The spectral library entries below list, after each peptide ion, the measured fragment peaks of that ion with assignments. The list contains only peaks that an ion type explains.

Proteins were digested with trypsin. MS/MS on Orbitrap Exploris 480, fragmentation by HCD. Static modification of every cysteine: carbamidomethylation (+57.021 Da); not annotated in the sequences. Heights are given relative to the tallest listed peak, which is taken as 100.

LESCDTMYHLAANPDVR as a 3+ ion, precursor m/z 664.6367
133.043 = 5 <immonium C(cam)>, 136.076 = 11 <immonium Y>, 157.133 = 5 <internal-LA-CO>, 158.093 = 10 <y1-NH3>, 175.119 = 34 <y1>
185.129 = 4 <internal-LA>, 215.139 = 87 <a2>, 243.134 = 38 <b2>, 274.187 = 100 <y2>, 469.236 = 4 <y4-NH3>
486.266 = 15 <y4>, 496.767 = 7 <y9^2>, 578.299 = 4 <y10^2>, 600.308 = 13 <y5>, 671.347 = 20 <y6>
742.383 = 45 <y7>, 855.469 = 33 <y8>, 875.388 = 28 <y15^2>, 939.917 = 10 <y16^2>, 992.525 = 24 <y9>
1155.590 = 13 <y10>
Confidence in the match: firm

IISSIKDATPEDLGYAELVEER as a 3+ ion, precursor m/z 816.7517
136.076 = 100 <immonium Y>, 175.119 = 72 <y1>, 199.180 = 82 <a2>, 227.175 = 40 <b2>, 296.198 = 22 <b3-H2O>
304.162 = 23 <y2>, 342.130 = 31 <internal-PED>, 342.205 = 39 <internal-ELV>, 496.315 = 22 <b5-H2O>, 514.328 = 30 <b5>
532.274 = 22 <y4>, 645.356 = 32 <y5>, 774.400 = 45 <y6>, 845.437 = 77 <y7>, 929.535 = 28 <b9>
1008.498 = 36 <y8>, 1065.521 = 87 <y9>, 1270.665 = 22 <b12>, 1293.637 = 19 <y11>
Confidence in the match: firm

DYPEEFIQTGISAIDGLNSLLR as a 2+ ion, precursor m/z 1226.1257
175.119 = 23 <y1>, 199.107 = 13 <internal-PE-CO>, 227.102 = 53 <internal-PE>, 251.102 = 13 <a2>, 277.118 = 6 <internal-EF>
279.097 = 8 <b2>, 288.203 = 9 <y2>, 356.145 = 96 <internal-PEE>, 401.286 = 5 <y3>, 488.319 = 8 <y4>
503.213 = 64 <internal-PEEF>, 505.192 = 7 <b4>, 602.363 = 16 <y5>, 606.240 = 6 <a5>, 634.232 = 23 <b5>
744.357 = 16 <internal-PEEFIQ>, 753.307 = 11 <a6>, 763.292 = 5 <b6-H2O>, 772.467 = 84 <y7>, 781.304 = 33 <b6>
866.393 = 7 <a7>, 887.494 = 39 <y8>, 894.387 = 18 <b7>, 1000.579 = 26 <y9>, 1022.443 = 6 <b8>
1071.615 = 31 <y10>, 1078.572 = 8 <y20-NH3^2>, 1087.087 = 6 <y20^2>, 1123.491 = 5 <b9>, 1158.647 = 100 <y11>
1271.729 = 23 <y12>, 1311.733 = 4 <y13-NH3>, 1328.752 = 96 <y13>, 1411.795 = 5 <y14-H2O>, 1412.790 = 6 <y14-H2O+i>
1429.803 = 91 <y14>, 1539.849 = 15 <y15-H2O>, 1540.840 = 36 <y15-NH3>, 1557.859 = 91 <y15>, 1653.927 = 4 <y16-NH3>
1670.953 = 42 <y16>, 1818.010 = 21 <y17>, 1947.054 = 5 <y18>, 1948.059 = 7 <y18+i>
Confidence in the match: firm